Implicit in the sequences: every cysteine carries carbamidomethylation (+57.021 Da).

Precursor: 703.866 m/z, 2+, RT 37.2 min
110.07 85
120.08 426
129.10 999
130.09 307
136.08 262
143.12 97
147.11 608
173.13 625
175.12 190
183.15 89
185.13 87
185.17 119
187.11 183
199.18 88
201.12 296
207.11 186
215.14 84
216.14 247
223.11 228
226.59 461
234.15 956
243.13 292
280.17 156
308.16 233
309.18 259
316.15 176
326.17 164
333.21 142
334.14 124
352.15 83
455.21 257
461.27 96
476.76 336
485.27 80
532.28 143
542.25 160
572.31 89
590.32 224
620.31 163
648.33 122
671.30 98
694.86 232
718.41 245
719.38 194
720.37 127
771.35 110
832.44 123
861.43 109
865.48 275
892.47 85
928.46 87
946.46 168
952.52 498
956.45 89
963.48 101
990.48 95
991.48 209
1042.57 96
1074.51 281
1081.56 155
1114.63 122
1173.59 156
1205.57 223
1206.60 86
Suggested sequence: [Gln->pyro-Glu]-QTLESFKEQVSK
Certainty: secure, 99%
Runners-up: none found
Modified residues: cyclisation to pyroglutamate on the N-terminus
Molecular formula: C62H99N15O22
Calculated monoisotopic mass: 1405.7089 Da
Intensity explained: 58%
Bond coverage: 9 of 11
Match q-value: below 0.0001
Order not shown by the fragments: Q1-L3
Ion assignments: 147.11 (y1); 234.15 (y2); 333.21 (y3); 461.27 (y4); 590.32 (y5); 718.41 (y6); 865.48 (y7); 952.52 (y8); 476.76 (y8++); 1081.56 (y9); 326.17 (b3); 455.21 (b4); 542.25 (b5); 946.46 (b8); 1074.51 (b9); 1173.59 (b10); 129.10 (y1-H2O); 130.09 (y1-NH3); 216.14 (y2-H2O); 572.31 (y5-H2O); 532.28 (y9-H2O++); 308.16 (b3-H2O); 671.30 (b6-H2O); 694.86 (prec-H2O++); 187.11 (internal VS); 215.14 (internal TL); 243.13 (internal LE); 120.08 (immonium F)

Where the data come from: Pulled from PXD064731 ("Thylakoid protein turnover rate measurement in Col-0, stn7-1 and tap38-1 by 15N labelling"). This sample is of Arabidopsis thaliana origin. Conditions of this sample: strain: Col-0; genotype: wild type; treatment: 15N metabolic labelling. Digest: trypsin. How were the spectra acquired? On Orbitrap Exploris 240, using HCD.